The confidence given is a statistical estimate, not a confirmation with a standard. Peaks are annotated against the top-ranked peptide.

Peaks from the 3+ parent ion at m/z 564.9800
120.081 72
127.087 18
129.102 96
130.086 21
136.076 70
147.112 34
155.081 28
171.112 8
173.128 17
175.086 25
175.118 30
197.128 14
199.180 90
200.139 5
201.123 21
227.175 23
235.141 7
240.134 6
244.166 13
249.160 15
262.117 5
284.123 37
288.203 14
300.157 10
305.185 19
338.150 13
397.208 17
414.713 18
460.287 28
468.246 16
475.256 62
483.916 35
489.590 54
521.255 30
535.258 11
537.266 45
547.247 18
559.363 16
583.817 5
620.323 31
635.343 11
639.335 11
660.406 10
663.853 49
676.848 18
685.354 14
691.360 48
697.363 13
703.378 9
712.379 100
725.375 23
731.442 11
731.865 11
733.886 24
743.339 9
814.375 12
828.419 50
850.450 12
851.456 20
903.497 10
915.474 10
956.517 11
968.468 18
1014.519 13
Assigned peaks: y1 +K (147.112); y3 +GT (305.185); y5 +SE (521.255); y6 +V (620.323); y7 +A (691.360); y8 +H (828.419); y8^2 (414.713); y9 +K (956.517); y12^2 +ELA (635.343); y13^2 +G (663.853); y14^2 +P (712.379); y14^3 (475.256); y1-17 (130.086); y14-18^2 (703.378); a1 (129.102); int(PGE) (284.123); int(GEL) (300.157); int(LPGE) (397.208); int(PGELA) (468.246)
Assignment: [Carbamyl]-LLPGELAKHAVSEGTK, almost certain
Molecular formula: C74H125N21O24
Monoisotopic mass: 1691.9206 Da
Precursor mass error: -1.5 ppm
Bond coverage: 10 of 15
Residues the ladder does not order: L1-L2, E5-A7, S12-E13, G14-T15

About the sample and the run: Sample from Homo sapiens. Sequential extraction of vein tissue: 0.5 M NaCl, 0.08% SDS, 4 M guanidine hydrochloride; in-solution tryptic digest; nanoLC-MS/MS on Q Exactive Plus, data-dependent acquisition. The spectra were recorded with HCD fragmentation.